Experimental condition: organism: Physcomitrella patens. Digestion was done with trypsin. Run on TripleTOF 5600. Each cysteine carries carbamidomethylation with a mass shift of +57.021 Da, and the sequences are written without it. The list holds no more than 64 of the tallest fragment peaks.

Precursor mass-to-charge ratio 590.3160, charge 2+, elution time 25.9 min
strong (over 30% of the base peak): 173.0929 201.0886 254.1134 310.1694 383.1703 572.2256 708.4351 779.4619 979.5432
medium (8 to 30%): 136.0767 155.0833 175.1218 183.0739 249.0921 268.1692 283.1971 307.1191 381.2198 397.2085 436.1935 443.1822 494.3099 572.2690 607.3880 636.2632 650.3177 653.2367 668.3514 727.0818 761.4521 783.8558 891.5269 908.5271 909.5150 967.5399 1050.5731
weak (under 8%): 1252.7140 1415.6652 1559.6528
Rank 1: EAAEATLLAYK
Conf.: 99%
Mass error: -0.7 ppm | Intensity explained: 52% | Backbone bonds with an ion: 8 of 10 | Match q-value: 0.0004 | Order not shown by the fragments: A9-K11
Explained peaks:
- 779.46: y7
- 201.09: b2
- 708.44: y6
- 173.09: a2
- 979.54: y9
- 254.11: b3-H2O
- 183.07: b2-H2O
- 381.22: y3
- 494.31: y4
- 908.53: y8
- 607.39: y5
- 761.45: y7-H2O
- 136.08: immonium Y
- 1050.57: y10